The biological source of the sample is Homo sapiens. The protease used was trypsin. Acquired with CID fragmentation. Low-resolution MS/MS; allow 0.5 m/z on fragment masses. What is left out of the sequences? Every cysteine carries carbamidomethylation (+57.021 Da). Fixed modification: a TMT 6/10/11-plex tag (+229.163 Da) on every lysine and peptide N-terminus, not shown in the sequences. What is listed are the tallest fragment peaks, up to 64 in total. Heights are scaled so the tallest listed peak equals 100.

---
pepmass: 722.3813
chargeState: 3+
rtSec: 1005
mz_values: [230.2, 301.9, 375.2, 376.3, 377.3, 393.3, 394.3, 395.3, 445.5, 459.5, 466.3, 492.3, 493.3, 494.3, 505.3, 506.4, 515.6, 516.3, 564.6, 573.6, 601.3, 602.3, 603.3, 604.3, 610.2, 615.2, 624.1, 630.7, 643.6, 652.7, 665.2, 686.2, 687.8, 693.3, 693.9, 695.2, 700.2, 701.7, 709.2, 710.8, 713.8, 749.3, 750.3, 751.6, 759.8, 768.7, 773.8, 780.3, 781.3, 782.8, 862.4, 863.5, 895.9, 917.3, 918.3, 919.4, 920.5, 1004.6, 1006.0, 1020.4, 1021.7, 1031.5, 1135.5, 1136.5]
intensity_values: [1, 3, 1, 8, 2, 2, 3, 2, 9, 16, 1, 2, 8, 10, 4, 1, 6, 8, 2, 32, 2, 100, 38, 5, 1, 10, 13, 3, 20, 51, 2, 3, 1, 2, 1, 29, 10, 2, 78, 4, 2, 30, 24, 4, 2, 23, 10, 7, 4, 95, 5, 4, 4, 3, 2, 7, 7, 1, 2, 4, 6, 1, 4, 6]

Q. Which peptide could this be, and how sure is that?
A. SYGQDHLDTGLFPEK
Estimated confidence: near certain, 99%

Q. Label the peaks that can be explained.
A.
376.3 y_1
505.3 y_2
602.3 y_3
749.3 y_4
862.4 y_5
919.4 y_6
1020.4 y_7
1135.5 y_8
780.3 b_5
917.3 b_6
459.5 b_6^2+
515.6 b_7^2+
573.6 b_8^2+
624.1 b_9^2+
652.7 b_10^2+
709.2 b_11^2+
782.8 b_12^2+
615.2 b_9-17^2+ or b_9-18^2+
700.2 b_11-17^2+ or b_11-18^2+
773.8 b_12-18^2+ or b_12-17^2+
377.3 y_1 iso1
506.4 y_2 iso1
603.3 y_3 iso1
781.3 b_5 iso1

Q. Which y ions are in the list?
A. y1, y2, y3, y4, y5, y6, y7 and y8.

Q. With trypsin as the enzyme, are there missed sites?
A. Count: 0.